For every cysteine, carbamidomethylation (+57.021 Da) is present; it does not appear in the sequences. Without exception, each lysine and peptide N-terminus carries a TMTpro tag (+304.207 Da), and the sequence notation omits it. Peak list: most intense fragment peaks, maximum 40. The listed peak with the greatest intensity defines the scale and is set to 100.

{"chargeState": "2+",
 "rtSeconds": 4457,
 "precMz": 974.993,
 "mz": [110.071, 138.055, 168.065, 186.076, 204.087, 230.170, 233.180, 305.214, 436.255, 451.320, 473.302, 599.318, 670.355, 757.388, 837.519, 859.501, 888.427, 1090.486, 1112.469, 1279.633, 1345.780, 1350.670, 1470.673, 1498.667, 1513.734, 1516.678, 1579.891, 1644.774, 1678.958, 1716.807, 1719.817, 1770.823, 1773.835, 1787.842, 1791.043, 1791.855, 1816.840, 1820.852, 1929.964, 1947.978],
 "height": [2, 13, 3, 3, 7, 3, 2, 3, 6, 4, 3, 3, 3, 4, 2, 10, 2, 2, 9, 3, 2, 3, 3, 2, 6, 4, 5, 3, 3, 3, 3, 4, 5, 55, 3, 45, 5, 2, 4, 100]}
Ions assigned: 451.32 is y_1 +K, 837.52 is y_4 +CLI, 1279.63 is y_8, 1350.67 is y_9 +A, 1513.73 is y_10 +Y, 436.26 is b_1 +M, 599.32 is b_2 +Y, 670.36 is b_3 +A, 757.39 is b_4 +S, 888.43 is b_5 +M, 1112.47 is b_7 +SD[+21.9819], 1498.67 is b_10 +CLI, 1470.67 is a_10, 305.21 is intact tag
Sequence: MYASMSDCLIK with a sodium ion in place of a proton (+21.982 Da); the site is not settled
ID confidence: possible, 40%
Competing matches: none of these (possible, 60%)

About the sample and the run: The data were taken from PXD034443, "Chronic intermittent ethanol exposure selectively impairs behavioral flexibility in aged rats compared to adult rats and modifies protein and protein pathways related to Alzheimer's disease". The sample material stems from Rattus norvegicus. Recorded for this sample: material: hippocampus; time: aged (70 weeks old at start); tmt mix: ethanol gavage and water gavage rats; fraction: 10. Peptides were generated by digestion with trypsin. Mass spectrometer used: Q Exactive HF.